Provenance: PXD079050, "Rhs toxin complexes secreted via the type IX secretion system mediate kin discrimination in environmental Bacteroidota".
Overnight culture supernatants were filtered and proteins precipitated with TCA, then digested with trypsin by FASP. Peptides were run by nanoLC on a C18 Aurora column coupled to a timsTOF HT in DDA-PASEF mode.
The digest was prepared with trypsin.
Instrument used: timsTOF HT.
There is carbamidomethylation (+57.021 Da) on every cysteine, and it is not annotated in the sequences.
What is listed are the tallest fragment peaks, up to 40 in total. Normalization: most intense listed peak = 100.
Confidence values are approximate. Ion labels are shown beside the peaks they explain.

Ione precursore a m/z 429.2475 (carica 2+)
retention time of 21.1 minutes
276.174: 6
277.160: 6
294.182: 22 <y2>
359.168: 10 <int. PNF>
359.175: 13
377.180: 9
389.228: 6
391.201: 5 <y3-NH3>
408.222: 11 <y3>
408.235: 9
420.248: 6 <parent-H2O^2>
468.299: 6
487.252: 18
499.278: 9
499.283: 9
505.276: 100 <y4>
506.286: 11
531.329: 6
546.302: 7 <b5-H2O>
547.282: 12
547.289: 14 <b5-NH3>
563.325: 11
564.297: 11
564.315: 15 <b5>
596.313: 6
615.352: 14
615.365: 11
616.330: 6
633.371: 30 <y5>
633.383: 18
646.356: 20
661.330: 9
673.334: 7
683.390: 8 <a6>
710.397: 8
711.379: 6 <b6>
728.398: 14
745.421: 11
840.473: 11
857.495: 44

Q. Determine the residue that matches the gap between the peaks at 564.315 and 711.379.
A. The gap is 147.064, which matches phenylalanine (F), residue mass 147.068.

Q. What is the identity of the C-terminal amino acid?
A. K, lysine.

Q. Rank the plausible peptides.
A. (-17.03)-QIKPNFK
Probability correct: 99%

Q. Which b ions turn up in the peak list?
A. b5 and b6.

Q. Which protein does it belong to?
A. Isoleucine--tRNA ligase (ileS, A0A3M7TE46), residues 963 to 969.